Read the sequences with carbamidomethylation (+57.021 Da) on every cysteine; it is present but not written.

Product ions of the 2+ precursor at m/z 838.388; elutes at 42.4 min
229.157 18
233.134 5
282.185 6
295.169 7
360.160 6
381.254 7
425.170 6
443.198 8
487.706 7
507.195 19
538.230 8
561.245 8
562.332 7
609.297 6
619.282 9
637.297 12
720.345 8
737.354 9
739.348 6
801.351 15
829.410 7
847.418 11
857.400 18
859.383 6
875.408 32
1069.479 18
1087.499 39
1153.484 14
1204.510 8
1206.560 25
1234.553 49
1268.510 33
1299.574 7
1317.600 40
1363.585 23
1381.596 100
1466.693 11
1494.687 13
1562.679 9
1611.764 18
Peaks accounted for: 295.17 = y2 | 801.35 = y6 | 1562.68 = y13 | 538.23 = b5 | 637.30 = b6 | 875.41 = b8 | 1087.50 = b10 | 1234.55 = b11 | 1381.60 = b12 | 1494.69 = b13 | 737.35 = y6-CH4SO | 619.28 = b6-H2O | 720.35 = b7-H2O | 857.40 = b8-H2O | 1069.48 = b10-H2O | 1317.60 = b12-CH4SO | 1363.59 = b12-H2O | 847.42 = a8 | 1206.56 = a11 | 1466.69 = a13 | 360.16 = internal PDF | 507.20 = internal PDFM[Oxidation]
Candidates:
1) LN[Deamidated]GDHVTHPDFM[Oxidation]LY | 90%
Formula: C75H106N18O24S | Calculated monoisotopic mass: 1674.7348 Da | Intensity explained: 73% | Bond coverage: 8 of 13 | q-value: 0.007 | Source protein: Glutathione S-transferase class-mu 26 kDa isozyme (P08515) | Location: 143-156 | Protein's organism: Schistosoma japonicum | Measured neutral mass: 1674.761 Da | Residues whose order the peaks leave open: N2-H5, T7-H8, P9-D10

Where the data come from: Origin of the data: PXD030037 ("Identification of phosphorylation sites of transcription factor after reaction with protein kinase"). Taxon: Malus domestica. Sample conditions: extract: in-gel chymotrypsin digest. Peptides were generated by digestion with chymotrypsin. Mass spectrometer used: Q Exactive.